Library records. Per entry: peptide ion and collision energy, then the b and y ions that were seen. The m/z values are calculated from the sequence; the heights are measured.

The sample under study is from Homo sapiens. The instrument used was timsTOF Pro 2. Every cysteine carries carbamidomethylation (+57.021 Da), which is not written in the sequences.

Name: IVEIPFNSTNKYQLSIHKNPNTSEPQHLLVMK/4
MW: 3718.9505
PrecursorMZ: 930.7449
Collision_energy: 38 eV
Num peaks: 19
213.160 29 b2
278.153 50 y2
342.202 100 b3
455.286 53 b4
490.306 30 y4
547.805 9 y9++
552.339 30 b5
603.390 7 y5
641.845 39 y11++
767.899 20 b13++
804.414 14 y14++
868.462 18 y15++
965.560 29 y8
993.533 35 y17++
1093.591 37 y19++
1094.603 18 y9
1378.206 35 b24++
1493.778 8 y13
1607.821 16 y14

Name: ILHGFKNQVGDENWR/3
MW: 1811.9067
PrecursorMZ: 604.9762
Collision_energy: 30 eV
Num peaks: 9
364.234 37 b3
475.241 29 y3
559.255 74 y9++
719.311 89 y5
725.347 100 y12++
776.332 69 y6
793.877 34 y13++
875.401 34 y7
1003.459 64 y8

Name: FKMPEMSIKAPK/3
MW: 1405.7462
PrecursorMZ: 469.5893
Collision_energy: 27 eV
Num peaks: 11
244.166 91 y2
276.171 100 b2
315.203 53 y3
407.211 44 b3
443.298 77 y4
500.778 48 y9++
556.382 12 y5
566.299 42 y10++
582.301 56 b10++
633.307 42 b5
643.414 50 y6

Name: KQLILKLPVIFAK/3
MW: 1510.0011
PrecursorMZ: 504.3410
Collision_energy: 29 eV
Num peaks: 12
337.715 100 y6++
365.218 38 y3
370.245 45 b3
394.257 87 y7++
478.302 44 y4
483.329 13 b4
577.371 78 y5
596.413 15 b5
674.424 28 y6
724.508 68 b6
837.592 41 b7
1028.687 33 y9

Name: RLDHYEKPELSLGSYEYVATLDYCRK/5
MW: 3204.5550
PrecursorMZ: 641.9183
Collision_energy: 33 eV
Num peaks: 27
371.171 53 y5++
385.219 72 b3
407.696 51 b6++
463.245 86 y3
478.237 100 y7++
513.755 40 y8++
520.270 21 b8++
522.278 40 b4
584.791 69 b9++
626.308 45 y4
641.333 11 b10++
644.821 67 y10++
684.849 86 b11++
685.342 74 b5
709.343 38 y11++
741.335 72 y5
741.391 53 b12++
814.384 55 b6
854.419 11 y6
942.479 11 b7
955.467 55 y7
1026.504 85 y8
1041.002 21 b17++
1125.572 30 y9
1176.579 11 b20++
1288.635 39 y10
1290.635 37 b22++

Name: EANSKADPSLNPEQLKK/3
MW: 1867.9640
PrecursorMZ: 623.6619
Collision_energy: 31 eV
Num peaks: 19
358.664 57 b7++
371.727 84 y6++
388.292 16 y3
428.748 10 y7++
516.350 37 y4
530.257 42 b5
577.332 100 y10++
601.294 26 b6
645.393 45 y5
677.318 55 b13++
716.321 35 b7
742.446 42 y6
834.949 44 y15++
856.489 41 y7
861.936 26 b16++
900.406 38 b9
969.573 37 y8
1127.533 9 b11
1153.658 32 y10

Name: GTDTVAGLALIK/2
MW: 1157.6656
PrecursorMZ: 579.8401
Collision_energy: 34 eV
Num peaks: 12
260.197 46 y2
274.103 7 b3
373.281 22 y3
375.151 8 b4
444.318 48 y4
474.219 21 b5
557.402 38 y5
614.424 56 y6
685.461 100 y7
784.529 51 y8
885.577 21 y9
1000.604 34 y10

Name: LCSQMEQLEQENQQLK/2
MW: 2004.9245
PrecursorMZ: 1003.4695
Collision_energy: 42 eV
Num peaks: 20
260.197 100 y2
274.122 59 b2
361.154 55 b3
388.255 32 y3
489.213 47 b4
516.314 67 y4
620.253 13 b5
630.357 45 y5
749.296 10 b6
759.400 50 y6
877.354 61 b7
887.458 43 y7
990.438 42 b8
1016.501 49 y8
1119.481 55 b9
1129.585 91 y9
1257.643 24 y10
1376.582 11 b11
1386.686 36 y11
1618.684 68 b13

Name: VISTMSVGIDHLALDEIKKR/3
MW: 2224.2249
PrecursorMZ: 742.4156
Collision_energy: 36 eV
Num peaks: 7
673.436 30 y5
754.433 50 y13++
847.483 36 y15++
901.547 89 y7
972.584 15 y8
1007.044 100 y18++
1085.668 44 y9

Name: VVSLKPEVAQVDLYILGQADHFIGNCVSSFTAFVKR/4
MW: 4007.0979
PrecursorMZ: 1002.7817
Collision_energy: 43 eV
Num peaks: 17
286.176 56 b3
361.221 72 y6++
399.260 13 b4
527.355 13 b5
571.322 56 y10++
575.845 57 b11++
633.359 89 b12++
689.901 100 b13++
721.436 13 y6
935.475 59 y16++
955.536 13 y8
1042.568 35 y9
1121.047 69 y20++
1177.589 32 y21++
1315.663 41 y23++
1472.731 65 y13
1479.253 56 y26++

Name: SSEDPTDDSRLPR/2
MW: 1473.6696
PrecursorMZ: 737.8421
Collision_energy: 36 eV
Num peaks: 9
272.172 100 y2
419.141 59 b4
516.194 43 b5
541.357 13 y4
628.389 89 y5
732.268 41 b7
847.295 80 b8
1090.428 56 b10
1203.512 73 b11

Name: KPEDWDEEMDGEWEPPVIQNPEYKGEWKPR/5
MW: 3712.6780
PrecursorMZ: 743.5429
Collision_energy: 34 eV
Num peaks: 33
272.172 55 y2
386.169 15 b6++
386.709 59 y6++
450.756 17 y7++
470.225 50 b4
515.212 13 b8++
532.288 31 y8++
586.346 51 y4
596.809 58 y9++
638.245 64 b10++
645.336 100 y10++
656.304 14 b5
666.756 13 b11++
702.357 27 y11++
715.389 63 y5
731.277 67 b12++
766.386 65 y12++
771.331 94 b6
772.410 97 y6
822.928 18 y13++
900.373 46 b7
900.505 40 y7
920.989 53 y15++
969.515 41 y16++
1029.416 54 b8
1034.036 65 y17++
1160.456 28 b9
1192.611 13 y9
1275.483 77 b10
1277.622 32 y21++
1289.664 26 y10
1332.505 18 b11
1461.547 65 b12